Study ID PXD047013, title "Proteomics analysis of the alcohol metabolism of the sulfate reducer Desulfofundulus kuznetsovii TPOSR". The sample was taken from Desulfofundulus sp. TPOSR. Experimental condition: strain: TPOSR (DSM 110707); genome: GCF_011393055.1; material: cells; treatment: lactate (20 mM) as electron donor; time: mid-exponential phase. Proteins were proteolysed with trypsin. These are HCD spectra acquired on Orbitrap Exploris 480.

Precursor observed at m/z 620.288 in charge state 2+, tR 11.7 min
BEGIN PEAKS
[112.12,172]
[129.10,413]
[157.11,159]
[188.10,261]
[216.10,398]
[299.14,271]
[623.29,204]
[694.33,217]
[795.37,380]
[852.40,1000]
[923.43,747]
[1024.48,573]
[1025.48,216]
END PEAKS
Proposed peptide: NTTAGTASEMTR
Probability correct: 99%
Chemical formula: C47H82N16O21S; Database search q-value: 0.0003; Protein: Iron-containing alcohol dehydrogenase (GFC01_00315, A0A6N7IMC2); Residues: 141-152; Peptide ends: one end was not made by the enzyme
Fragment ions:
y1-H2O	157.11
a2	188.10
b2	216.10
b3-H2O	299.14
y5	623.29
y6	694.33
y7	795.37
y8	852.40
y9	923.43
y10	1024.48